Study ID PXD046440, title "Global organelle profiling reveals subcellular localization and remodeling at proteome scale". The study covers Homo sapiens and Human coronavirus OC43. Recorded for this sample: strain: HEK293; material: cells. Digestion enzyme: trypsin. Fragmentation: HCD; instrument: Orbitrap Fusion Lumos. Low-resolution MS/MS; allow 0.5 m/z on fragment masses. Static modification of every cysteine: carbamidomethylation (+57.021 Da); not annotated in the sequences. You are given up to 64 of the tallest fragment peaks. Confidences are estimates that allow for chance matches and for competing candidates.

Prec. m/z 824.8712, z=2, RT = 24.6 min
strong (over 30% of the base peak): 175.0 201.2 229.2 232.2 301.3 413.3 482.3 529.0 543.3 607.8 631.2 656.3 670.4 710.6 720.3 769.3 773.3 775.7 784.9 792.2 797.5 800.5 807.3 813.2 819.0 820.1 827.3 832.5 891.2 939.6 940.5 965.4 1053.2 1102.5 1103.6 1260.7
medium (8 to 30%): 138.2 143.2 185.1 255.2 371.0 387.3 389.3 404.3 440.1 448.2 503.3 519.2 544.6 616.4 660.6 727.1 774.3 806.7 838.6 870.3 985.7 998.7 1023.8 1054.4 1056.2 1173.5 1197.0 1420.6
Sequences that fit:
1. EVCSAYLGLHDNDR (confidence 0.99)
Molecular formula: C68H105N21O25S
Theoretical neutral mass: 1647.7311 Da
Precursor error: -2.0 ppm
Matched intensity: 31%
Backbone bonds with an ion: 10 of 13
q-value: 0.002
Observed mass: 1647.728 Da
Stretches of unproven order: E1-V2, L7-G8, N12-D13
Assigned peaks:
ion	m/z
y1 +R	175.0
y3 +ND	404.3
y4 +D	519.2
y5 +H	656.3
y6 +L	769.3
y8 +LG	939.6
y9 +Y	1102.5
y10 +A	1173.5
y11 +S	1260.7
y11++	631.2
y12 +C	1420.6
b2 +EV	229.2
b3 +C	389.3
y3-NH3	387.3
b3-H2O	371.0
a2	201.2
a4	448.2
y8 13C	940.5